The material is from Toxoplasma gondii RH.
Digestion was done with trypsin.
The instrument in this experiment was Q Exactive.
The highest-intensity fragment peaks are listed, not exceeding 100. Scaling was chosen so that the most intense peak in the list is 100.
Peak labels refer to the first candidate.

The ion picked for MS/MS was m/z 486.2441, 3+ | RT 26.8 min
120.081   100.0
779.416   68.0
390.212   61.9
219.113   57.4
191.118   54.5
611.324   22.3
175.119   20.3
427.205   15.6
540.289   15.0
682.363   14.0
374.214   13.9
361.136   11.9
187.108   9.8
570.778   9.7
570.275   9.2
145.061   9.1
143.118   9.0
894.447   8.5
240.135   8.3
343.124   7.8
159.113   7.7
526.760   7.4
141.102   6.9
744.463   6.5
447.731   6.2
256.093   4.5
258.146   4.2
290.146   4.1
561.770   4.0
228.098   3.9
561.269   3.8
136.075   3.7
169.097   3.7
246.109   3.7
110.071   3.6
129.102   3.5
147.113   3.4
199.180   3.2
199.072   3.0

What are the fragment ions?
175.119: y1+ +R | 290.146: y2+ +D | 427.205: y3+ +H | 540.289: y4+ +L | 611.324: y5+ +A | 682.363: y6+ +A | 779.416: y7+ +P | 390.212: y7++ | 894.447: y8+ +D | 526.760: y10++ +GT | 570.275: y11++ +S | 219.113: b2+ +FA | 561.269: y11-H2O++ | 191.118: a2+ | 141.102: int PA-CO | 145.061: int SG | 159.113: int VS-CO | 169.097: int PA | 187.108: int VS | 228.098: int SGT-H2O | 240.135: int PAA | 246.109: int SGT | 258.146: int AVS | 361.136: int SGTD | 110.071: imm H | 120.081: imm F | 561.770: y11-H2O++ M+1 | 570.778: y11++ M+1

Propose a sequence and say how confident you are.
FAVSGTDPAALHDR - 99%

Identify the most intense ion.
The ion imm F accounts for m/z 120.081: the immonium ion of phenylalanine.

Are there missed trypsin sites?
Zero.